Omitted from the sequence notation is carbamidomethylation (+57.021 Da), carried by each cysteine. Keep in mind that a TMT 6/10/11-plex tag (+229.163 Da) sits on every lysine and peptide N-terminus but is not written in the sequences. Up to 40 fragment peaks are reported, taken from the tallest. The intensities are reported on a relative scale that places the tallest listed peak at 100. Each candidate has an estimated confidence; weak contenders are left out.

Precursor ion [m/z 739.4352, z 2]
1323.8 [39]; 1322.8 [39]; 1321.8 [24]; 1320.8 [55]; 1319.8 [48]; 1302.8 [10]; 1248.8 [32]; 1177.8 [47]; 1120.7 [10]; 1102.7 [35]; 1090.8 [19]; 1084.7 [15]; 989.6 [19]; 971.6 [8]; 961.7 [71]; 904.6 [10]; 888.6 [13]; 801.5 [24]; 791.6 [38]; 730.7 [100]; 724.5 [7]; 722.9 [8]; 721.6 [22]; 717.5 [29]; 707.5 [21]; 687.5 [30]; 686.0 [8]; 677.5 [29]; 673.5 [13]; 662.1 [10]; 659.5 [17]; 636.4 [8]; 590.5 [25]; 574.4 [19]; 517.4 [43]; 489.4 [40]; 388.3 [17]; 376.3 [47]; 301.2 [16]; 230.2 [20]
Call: ASEGLNSTLK 0.99
Modified residues: only the fixed ones
Chemical formula: C58[13C]8H114N14[15N]2O21
Theoretical neutral mass: 1476.8554 Da
Error: +0.3 ppm
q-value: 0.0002
Protein match: tRNA:m(4)X modification enzyme TRM13 homolog (TRMT13, Q9NUP7)
Fragment assignments:
301.2 b(1)
376.3 y(1)
388.3 b(2)
489.4 y(2) or a(3)
517.4 b(3)
574.4 b(4)
590.5 y(3)
659.5 y(4)-H2O or a(5)
677.5 y(4)
687.5 b(5)
730.7 parent-H2O^2+
791.6 y(5)
801.5 b(6)
888.6 b(7)
904.6 y(6)
961.7 y(7)
971.6 b(8)-H2O
989.6 b(8)
1084.7 b(9)-H2O
1090.8 y(8)
1102.7 b(9)
1177.8 y(9)

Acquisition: Taxonomy: Homo sapiens. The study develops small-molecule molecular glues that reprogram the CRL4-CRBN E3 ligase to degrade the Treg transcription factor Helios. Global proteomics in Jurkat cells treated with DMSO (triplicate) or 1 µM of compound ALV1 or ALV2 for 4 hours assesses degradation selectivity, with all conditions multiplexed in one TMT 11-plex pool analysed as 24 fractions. Recorded for this sample: run type: fraction series; strain: Jurkat; material: cells; health: T-cell acute lymphoblastic leukemia cell line; time: 4 hours; tmt channels: vehicle (DMSO) x3, ALV1 1 µM, ALV2 1 µM; fraction: 20. Protease used: trypsin. The mass spectrometer used was Orbitrap Fusion Lumos, with CID as the fragmentation method. Fragments were measured at unit resolution, so match them within 0.5 m/z.